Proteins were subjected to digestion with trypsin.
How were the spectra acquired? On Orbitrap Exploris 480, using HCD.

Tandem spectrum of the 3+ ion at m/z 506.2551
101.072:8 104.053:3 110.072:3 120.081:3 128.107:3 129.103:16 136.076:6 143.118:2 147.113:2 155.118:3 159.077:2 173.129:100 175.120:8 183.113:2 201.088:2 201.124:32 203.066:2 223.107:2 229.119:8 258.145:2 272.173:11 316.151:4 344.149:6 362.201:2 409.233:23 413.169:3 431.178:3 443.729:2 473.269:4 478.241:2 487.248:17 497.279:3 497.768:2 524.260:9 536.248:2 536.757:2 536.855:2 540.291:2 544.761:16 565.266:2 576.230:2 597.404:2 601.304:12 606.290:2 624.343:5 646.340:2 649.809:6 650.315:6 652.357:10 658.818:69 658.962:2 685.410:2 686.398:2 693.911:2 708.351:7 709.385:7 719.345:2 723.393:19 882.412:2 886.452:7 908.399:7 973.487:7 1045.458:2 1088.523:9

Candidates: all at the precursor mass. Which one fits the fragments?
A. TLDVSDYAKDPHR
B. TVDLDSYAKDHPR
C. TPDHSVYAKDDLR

Option B, TVDLDSYAKDHPR. Matched b and y ion counts: 11 for A, 18 for B and 3 for C.

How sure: 0.99
Ions assigned: 175.12 y1 +R, 272.17 y2 +P, 409.23 y3 +H, 524.26 y4 +D, 652.36 y5 +K, 723.39 y6 +A, 362.20 y6++, 886.45 y7 +Y, 443.73 y7++, 973.49 y8 +S, 487.25 y8++, 1088.52 y9 +D, 544.76 y9++, 601.30 y10++ +L, 658.82 y11++ +D, 708.35 y12++ +V, 201.12 b2 +TV, 316.15 b3 +D, 478.24 y8-H2O++, 536.25 y9-NH3++, 649.81 y11-H2O++, 183.11 b2-H2O, 173.13 a2, 203.07 internal-DS, 229.12 internal-DL, 344.15 internal-DLD, 431.18 internal-DLDS, 110.07 Imm-H, 136.08 Imm-Y, 650.32 y11-H2O++ isotope